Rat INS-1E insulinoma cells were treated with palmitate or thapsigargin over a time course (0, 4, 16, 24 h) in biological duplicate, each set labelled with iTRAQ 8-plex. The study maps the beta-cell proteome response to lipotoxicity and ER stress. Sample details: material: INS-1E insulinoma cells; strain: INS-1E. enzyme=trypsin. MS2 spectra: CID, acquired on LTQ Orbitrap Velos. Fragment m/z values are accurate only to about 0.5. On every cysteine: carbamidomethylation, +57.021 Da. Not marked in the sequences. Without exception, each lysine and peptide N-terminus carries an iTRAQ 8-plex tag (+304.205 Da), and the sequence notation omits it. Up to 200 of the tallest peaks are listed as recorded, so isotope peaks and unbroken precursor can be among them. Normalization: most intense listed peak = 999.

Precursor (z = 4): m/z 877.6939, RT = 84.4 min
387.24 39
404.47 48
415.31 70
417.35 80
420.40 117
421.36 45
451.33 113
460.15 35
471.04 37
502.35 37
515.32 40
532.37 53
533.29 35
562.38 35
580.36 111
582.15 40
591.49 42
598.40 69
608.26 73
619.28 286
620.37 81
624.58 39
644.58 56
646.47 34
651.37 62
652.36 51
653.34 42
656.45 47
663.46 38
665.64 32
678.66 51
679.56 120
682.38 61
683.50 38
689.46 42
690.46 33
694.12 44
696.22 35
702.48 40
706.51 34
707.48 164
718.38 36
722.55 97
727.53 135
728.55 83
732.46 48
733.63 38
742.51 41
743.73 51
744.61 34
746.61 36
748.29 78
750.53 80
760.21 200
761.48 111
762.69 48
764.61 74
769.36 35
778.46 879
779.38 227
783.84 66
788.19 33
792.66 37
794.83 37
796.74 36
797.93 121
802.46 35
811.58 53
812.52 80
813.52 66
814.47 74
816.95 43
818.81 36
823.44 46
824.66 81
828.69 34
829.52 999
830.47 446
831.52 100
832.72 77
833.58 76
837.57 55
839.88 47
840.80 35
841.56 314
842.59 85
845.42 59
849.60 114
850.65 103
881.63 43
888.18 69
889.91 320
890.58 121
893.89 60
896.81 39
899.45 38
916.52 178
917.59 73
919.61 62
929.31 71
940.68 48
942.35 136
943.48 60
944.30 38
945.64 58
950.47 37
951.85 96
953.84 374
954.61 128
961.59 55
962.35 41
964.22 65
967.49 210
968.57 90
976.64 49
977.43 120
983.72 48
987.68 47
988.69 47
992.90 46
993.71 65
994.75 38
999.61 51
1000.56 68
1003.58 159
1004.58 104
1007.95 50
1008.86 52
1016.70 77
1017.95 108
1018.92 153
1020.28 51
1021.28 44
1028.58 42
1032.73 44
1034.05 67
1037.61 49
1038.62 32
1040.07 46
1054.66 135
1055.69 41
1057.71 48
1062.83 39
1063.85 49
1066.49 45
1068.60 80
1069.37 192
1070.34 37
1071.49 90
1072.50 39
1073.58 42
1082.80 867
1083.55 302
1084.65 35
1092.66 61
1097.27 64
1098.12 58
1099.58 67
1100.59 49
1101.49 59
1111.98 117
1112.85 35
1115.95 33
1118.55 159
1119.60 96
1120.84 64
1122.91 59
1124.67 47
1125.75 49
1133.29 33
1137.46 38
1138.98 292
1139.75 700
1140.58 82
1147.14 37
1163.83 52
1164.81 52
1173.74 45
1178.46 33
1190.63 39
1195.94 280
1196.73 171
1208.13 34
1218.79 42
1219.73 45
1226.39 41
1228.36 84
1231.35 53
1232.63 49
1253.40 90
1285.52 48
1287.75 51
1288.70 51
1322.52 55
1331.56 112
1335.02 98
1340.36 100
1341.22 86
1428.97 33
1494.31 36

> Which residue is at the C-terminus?
R (arginine).

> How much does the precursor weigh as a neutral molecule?
3506.746 Da = 4 × (m/z − 1.00728).

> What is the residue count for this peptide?
Residue count: 27.

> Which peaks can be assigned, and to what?
y3 = 417.35, y4 = 532.37, y5 = 619.28, y5 isotope = 620.37, a3 = 646.47, b4-18 = 727.53, b4-18 isotope = 728.55, y6 = 732.46, y7 = 829.52, y7 isotope = 830.47, b12^2+ = 889.91, b5-18 = 890.58, y8 = 916.52, y8 isotope = 917.59, b13^2+ = 953.84, y9 = 1003.58, y9 isotope = 1004.58, b14^2+ = 1017.95, b6 = 1037.61, b6 isotope = 1038.62, b15^2+ = 1082.80, y10 = 1118.55, y10 isotope = 1119.60, b17^2+ = 1195.94, b18^2+ = 1253.40, b20^2+ = 1340.36

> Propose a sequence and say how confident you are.
QLQAYEVEYHVLQEELIDSSPLSDNQR
Reliability: 0.99